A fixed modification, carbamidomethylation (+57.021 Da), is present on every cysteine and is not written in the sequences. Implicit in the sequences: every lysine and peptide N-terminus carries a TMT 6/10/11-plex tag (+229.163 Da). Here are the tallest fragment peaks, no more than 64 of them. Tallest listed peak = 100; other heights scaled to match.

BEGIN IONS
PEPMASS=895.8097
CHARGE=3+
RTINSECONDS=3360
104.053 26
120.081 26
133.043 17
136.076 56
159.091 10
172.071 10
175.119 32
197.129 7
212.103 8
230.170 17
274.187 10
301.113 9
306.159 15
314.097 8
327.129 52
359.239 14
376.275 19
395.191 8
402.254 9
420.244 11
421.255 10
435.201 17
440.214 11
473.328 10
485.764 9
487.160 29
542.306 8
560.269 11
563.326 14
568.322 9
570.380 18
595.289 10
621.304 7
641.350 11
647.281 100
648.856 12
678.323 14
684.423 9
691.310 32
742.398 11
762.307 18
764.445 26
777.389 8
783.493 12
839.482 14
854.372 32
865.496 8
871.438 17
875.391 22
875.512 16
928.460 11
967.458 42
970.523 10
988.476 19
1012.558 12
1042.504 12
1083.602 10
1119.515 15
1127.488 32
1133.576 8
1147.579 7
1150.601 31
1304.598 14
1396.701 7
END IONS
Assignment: GVLNAVDNINGEIAEAVVGM[+15.9949]N[+0.9840]AIR
Confidence in the match: good, 90%
Molecular formula: C111[13C]4H194N31[15N]O39S
Precursor error: +2.5 ppm
Matched intensity: 14%
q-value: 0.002
From protein: Enolase (eno, A0A6P1ZJP1)
Species: Oceanidesulfovibrio marinus
Matched peaks: 175.119 (y1); 104.053 (imm M); 230.170 (whole tag); 678.323 (y6); 359.239 (y3); 783.493 (b6); 1012.558 (b8); 684.423 (b5); 777.389 (y7); 621.304 (y5); 1147.579 (y11)

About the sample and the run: The sample analysed here came from Oceanidesulfovibrio marinus. Conditions of this sample: run type: fraction series; strain: CS1; material: cells. Peptides were generated by digestion with trypsin. MS/MS on Q Exactive Plus, fragmentation by HCD.